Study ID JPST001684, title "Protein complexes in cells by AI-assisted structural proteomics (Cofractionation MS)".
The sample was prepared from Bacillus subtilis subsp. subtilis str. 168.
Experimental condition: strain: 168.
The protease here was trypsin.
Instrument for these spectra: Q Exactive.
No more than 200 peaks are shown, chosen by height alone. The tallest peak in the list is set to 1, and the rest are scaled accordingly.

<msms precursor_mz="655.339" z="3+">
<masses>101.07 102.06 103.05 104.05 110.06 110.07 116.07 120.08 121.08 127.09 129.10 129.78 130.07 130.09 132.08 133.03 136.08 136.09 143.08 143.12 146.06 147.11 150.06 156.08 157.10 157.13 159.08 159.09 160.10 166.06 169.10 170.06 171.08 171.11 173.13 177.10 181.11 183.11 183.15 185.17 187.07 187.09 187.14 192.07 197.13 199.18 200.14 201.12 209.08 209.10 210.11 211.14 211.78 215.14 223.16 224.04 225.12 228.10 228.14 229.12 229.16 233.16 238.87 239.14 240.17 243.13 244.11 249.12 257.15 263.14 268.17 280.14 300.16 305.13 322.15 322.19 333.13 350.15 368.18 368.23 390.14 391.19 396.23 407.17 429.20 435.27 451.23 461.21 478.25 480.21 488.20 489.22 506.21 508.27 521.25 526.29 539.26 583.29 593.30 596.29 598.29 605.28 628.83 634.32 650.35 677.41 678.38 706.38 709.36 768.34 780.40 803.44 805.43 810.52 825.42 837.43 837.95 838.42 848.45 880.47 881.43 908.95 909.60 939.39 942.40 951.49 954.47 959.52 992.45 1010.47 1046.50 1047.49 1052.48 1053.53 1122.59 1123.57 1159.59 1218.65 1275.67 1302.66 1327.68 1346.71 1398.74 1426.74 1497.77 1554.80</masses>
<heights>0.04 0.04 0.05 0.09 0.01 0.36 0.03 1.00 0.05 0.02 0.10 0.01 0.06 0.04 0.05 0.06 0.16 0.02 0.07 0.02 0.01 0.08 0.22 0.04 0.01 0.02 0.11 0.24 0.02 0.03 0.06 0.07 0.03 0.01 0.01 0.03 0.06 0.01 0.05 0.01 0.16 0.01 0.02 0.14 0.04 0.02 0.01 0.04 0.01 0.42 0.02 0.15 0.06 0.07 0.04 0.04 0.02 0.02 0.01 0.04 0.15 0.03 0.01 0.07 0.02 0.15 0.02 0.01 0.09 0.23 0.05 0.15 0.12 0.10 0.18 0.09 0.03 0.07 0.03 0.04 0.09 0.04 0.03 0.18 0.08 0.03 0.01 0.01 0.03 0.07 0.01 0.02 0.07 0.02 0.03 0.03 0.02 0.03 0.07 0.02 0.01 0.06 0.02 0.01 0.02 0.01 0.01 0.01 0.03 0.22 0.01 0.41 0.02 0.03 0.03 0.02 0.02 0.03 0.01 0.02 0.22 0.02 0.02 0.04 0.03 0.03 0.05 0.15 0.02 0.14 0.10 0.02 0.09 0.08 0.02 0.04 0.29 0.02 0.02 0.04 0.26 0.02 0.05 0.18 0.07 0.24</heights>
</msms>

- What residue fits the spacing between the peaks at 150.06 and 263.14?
  The gap amounts to 113.08; the matching residue is leucine or isoleucine (L/I) at residue mass 113.08.

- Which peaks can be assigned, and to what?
  102.06 imm E, 104.05 imm M, 110.07 imm H, 120.08 imm F, 121.08 imm F M+1, 150.06 y1, 181.11 a2, 209.10 b2, 210.11 b2 M+1, 228.14 internal-VAG, 263.14 y2, 268.17 internal-PAV, 280.14 b3, 451.23 internal-IAEH, 539.26 b6, 628.83 b13^2, 709.36 b8, 780.40 b9, 805.43 y8, 1046.50 b11, 1159.59 b12, 1327.68 b14, 1398.74 a15, 1426.74 b15, 1497.77 b16, 1554.80 b17

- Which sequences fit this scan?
  - AHASTAGIAEHLPAVAGFLM | 99%